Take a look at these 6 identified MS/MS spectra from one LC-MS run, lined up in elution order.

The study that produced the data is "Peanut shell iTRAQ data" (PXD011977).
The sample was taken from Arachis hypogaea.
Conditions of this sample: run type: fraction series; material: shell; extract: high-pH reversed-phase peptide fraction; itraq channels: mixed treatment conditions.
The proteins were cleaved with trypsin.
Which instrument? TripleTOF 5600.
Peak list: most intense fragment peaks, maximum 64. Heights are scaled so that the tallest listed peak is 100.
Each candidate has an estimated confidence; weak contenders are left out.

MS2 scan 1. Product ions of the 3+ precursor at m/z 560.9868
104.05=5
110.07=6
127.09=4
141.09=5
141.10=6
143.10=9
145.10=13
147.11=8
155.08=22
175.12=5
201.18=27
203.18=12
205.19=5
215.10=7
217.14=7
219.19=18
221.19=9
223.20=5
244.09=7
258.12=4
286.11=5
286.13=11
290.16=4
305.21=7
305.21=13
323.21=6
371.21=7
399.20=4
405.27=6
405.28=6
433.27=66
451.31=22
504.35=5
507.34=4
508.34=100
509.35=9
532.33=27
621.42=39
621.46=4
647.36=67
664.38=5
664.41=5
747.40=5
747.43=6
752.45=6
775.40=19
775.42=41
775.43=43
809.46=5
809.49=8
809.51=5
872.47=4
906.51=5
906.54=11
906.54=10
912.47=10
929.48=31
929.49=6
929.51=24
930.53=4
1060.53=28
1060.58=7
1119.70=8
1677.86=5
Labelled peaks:
| m/z | ion |
|---|---|
| 104.05 | immonium M |
| 127.09 | PG-CO internal |
| 155.08 | PG internal |
| 215.10 | VD internal |
| 244.09 | DQ internal |
| 305.21 | cleaved tag |
| 399.20 | PGMI internal |
| 405.28 | a1 |
| 433.27 | b1 |
| 451.31 | y1 |
| 504.35 | a2 |
| 508.34 | y2 |
| 532.33 | b2 |
| 621.42 | y3 |
| 647.36 | b3 |
| 752.45 | y4 |
| 775.43 | b4 |
| 809.49 | y5 |
| 872.47 | b5 |
| 906.54 | y6 |
| 912.47 | b6-NH3 |
| 929.49 | b6 |
| 1060.53 | b7 |
Best hit: [iTRAQ8plex]-QVDQPGMIGK[iTRAQ8plex]
Match probability: 99%
Precursor mass error: -6.2 ppm | Matched intensity: 57% | Observed mass: 1679.939 Da

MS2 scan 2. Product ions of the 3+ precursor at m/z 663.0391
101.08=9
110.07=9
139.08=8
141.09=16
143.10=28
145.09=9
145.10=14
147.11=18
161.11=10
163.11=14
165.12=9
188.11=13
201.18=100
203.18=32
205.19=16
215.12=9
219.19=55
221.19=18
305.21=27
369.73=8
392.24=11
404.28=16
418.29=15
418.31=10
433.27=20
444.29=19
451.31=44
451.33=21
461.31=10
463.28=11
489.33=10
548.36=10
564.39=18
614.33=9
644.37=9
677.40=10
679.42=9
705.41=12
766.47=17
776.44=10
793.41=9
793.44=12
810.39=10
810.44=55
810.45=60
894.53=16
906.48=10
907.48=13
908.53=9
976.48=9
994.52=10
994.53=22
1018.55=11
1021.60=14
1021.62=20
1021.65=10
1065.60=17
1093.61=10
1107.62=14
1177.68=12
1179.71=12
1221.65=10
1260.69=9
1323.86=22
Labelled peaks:
| m/z | ion |
|---|---|
| 461.31 | b1 |
| 677.40 | b3-H2O |
| 679.42 | y3 |
| 766.47 | y4 |
| 793.41 | b4-NH3 |
| 810.44 | b4 |
| 894.53 | y5 |
| 907.48 | b5 |
| 994.53 | b6 |
| 1065.60 | a7 |
| 1093.61 | b7 |
| 1177.68 | y8 |
| 1221.65 | b8 |
Best hit: [iTRAQ8plex]-RFSDPSVQSDIK[iTRAQ8plex]
Match probability: 99%
Precursor mass error: -2.1 ppm | Matched intensity: 19% | Taxon: Arachis hypogaea | Observed mass: 1986.095 Da

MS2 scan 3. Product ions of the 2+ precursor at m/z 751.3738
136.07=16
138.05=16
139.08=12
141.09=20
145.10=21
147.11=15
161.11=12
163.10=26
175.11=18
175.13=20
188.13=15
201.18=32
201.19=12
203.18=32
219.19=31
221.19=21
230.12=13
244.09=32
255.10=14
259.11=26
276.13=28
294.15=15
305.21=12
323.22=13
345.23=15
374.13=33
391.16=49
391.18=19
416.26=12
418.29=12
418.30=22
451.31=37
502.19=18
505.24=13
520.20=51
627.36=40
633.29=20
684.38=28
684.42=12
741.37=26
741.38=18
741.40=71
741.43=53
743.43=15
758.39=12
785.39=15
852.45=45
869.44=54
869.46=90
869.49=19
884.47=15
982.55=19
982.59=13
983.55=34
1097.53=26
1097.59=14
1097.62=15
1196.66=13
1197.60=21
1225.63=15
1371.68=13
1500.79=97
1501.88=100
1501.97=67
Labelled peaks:
| m/z | ion |
|---|---|
| 259.11 | b2-H2O |
| 416.26 | y4 |
| 502.19 | b4-H2O |
| 520.20 | b4 |
| 627.36 | y6 |
| 633.29 | b5 |
| 684.38 | y7 |
| 741.40 | y8 |
| 869.46 | y9 |
| 982.55 | y10 |
| 1097.59 | y11 |
| 1225.63 | y12 |
Best hit: [Acetyl]-SFQDIQGGPNAAVR
Match probability: 99%
Precursor mass error: +0.6 ppm | Matched intensity: 23% | Observed mass: 1500.733 Da

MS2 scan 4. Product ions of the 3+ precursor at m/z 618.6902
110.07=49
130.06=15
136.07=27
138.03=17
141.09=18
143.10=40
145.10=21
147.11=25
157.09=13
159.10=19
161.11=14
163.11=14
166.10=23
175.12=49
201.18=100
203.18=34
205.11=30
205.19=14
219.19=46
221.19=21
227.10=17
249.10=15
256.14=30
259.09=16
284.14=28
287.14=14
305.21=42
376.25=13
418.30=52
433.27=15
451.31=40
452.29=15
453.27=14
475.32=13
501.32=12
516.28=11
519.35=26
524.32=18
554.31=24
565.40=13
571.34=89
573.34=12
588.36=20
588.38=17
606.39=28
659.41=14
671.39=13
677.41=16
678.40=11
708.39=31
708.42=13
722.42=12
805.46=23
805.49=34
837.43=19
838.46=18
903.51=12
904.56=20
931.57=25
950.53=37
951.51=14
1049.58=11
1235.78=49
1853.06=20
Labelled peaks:
| m/z | ion |
|---|---|
| 110.07 | immonium H |
| 175.12 | y1 |
| 305.21 | cleaved tag |
| 418.30 | b1 |
| 519.35 | b2 |
| 554.31 | y4-NH3 |
| 571.34 | y4 |
| 588.36 | b3-H2O |
| 606.39 | b3 |
| 659.41 | b4-H2O |
| 677.41 | b4 |
| 708.39 | y5 |
| 837.43 | y6 |
| 904.56 | b6 |
| 950.53 | y7 |
| 1049.58 | y8 |
Best hit: [iTRAQ8plex]-ITSAQVLEHPWIR
Match probability: 99%
Precursor mass error: +1.2 ppm | Matched intensity: 34% | Observed mass: 1853.049 Da

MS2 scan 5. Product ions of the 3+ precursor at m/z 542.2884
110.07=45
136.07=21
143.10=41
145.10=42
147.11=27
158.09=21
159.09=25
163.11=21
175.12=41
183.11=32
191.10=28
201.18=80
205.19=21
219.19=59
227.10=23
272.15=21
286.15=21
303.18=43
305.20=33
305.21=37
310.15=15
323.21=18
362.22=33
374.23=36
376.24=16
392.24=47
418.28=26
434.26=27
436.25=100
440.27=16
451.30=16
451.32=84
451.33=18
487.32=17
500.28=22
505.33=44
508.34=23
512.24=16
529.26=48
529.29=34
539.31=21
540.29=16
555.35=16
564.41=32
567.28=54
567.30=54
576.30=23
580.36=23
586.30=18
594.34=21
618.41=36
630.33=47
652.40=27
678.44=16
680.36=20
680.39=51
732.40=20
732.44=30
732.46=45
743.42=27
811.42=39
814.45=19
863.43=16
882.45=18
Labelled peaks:
| m/z | ion |
|---|---|
| 158.09 | y1-NH3 |
| 175.12 | y1 |
| 286.15 | y2-NH3 |
| 303.18 | y2 |
| 305.21 | cleaved tag |
| 436.25 | b1 |
| 512.24 | y4-NH3 |
| 529.26 | y4 |
| 539.31 | a2 |
| 567.30 | b2 |
| 586.30 | y10-H2O++ |
| 630.33 | y5 |
| 680.39 | b3 |
| 811.42 | b4 |
| 814.45 | y7 |
| 882.45 | b5 |
Best hit: [iTRAQ8plex]-MMIMAITPEQR
Match probability: 99%
Precursor mass error: -1.2 ppm | Matched intensity: 29% | Observed mass: 1623.843 Da

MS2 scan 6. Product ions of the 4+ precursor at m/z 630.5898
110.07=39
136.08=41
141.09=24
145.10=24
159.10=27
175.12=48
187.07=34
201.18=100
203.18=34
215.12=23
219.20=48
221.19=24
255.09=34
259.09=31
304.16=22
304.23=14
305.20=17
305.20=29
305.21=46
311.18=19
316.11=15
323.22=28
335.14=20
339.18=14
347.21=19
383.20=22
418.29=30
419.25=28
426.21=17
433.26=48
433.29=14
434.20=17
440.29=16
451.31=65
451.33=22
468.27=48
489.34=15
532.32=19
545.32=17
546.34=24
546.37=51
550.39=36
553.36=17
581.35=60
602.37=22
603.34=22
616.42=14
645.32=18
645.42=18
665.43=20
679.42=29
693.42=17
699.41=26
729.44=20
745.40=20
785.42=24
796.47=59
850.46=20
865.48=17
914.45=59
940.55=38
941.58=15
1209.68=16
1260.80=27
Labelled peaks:
| m/z | ion |
|---|---|
| 136.08 | immonium Y |
| 305.21 | cleaved tag |
| 440.29 | a1 |
| 451.31 | y1 |
| 468.27 | b1 |
| 550.39 | y2 |
| 553.36 | a2 |
| 581.35 | b2 |
| 679.42 | y3 |
| 785.42 | b4 |
| 865.48 | y5 |
| 914.45 | b5 |
Best hit: [iTRAQ8plex]-YLM[Oxidation]GEILSVGAEAGEEVK[iTRAQ8plex]
Match probability: 90%
Precursor mass error: -5.9 ppm | Matched intensity: 25% | Observed mass: 2518.330 Da